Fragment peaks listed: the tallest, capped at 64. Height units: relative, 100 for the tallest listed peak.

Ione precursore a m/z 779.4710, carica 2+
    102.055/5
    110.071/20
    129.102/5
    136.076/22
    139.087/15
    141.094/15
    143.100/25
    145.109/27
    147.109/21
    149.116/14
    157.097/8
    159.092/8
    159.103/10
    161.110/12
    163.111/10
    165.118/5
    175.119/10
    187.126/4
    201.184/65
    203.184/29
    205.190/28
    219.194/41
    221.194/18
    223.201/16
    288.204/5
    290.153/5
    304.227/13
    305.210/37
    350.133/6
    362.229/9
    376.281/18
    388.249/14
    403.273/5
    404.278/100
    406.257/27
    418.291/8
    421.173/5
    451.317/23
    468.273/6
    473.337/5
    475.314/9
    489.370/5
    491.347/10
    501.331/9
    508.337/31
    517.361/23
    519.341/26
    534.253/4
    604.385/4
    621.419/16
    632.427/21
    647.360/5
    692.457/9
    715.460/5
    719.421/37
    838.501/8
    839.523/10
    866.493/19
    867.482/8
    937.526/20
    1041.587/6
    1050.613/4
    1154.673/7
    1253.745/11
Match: [+304.2054]-VLSDFALGK[+304.2054] 0.99
Chemical formula: C58[13C]14H120N16[15N]2O19
Bonds covered: 7 of 8
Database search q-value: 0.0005
Species: Phaeodactylum tricornutum
Precursor neutral mass: 1556.927 Da
Stretches of unproven order: S3-D4
Annotation: 404.278 is b1, 719.421 is b4, 305.210 is intact tag, 508.337 is y2, 517.361 is b2, 451.317 is y1, 937.526 is b6, 866.493 is b5, 376.281 is a1, 621.419 is y3, 839.523 is y5, 692.457 is y4, 1154.673 is y8, 1041.587 is y7, 350.133 is internal SDF, 489.370 is a2, 421.173 is internal SDFA, 1050.613 is b7

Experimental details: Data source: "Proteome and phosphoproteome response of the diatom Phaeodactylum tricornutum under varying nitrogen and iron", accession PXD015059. The biological material was derived from Phaeodactylum tricornutum. The sample: material: cells. The proteins were cleaved with trypsin. Data were collected on LTQ Orbitrap Velos.